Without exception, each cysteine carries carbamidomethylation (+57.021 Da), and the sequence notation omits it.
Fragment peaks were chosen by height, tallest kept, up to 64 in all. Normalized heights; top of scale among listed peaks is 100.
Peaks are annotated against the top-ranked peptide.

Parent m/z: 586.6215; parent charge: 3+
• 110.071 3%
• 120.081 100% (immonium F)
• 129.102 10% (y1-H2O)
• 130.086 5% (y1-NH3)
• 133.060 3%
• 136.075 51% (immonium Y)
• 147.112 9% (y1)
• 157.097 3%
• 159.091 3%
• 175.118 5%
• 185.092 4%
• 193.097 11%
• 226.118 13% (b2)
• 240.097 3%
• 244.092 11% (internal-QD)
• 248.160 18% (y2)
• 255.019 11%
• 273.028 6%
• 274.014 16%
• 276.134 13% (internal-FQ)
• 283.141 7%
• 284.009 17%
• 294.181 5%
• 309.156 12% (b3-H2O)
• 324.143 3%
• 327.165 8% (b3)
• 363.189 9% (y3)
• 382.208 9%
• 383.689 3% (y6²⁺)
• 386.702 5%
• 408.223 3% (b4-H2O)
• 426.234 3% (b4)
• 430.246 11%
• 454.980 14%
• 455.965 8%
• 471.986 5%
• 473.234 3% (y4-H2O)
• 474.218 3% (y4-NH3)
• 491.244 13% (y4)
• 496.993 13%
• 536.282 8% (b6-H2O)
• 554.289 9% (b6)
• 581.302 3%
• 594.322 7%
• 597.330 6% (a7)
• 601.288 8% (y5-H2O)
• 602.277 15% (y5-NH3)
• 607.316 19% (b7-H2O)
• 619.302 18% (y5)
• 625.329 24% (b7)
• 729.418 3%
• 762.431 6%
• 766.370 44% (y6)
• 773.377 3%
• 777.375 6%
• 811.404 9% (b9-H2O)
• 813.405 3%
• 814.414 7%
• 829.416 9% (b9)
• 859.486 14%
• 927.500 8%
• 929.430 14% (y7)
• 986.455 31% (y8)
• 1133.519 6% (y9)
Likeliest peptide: PQTVAGAFGYFQQDTK
Reliability: 0.99
Modifications: none; Precursor error: +0.4 ppm; Cleavages seen: 13 of 15; Source protein: Lysophospholipid acyltransferase LPCAT4 (LPCAT4, Q643R3); Location: 369-384

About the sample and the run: The material is from Homo sapiens. MS2 fragmentation method: HCD.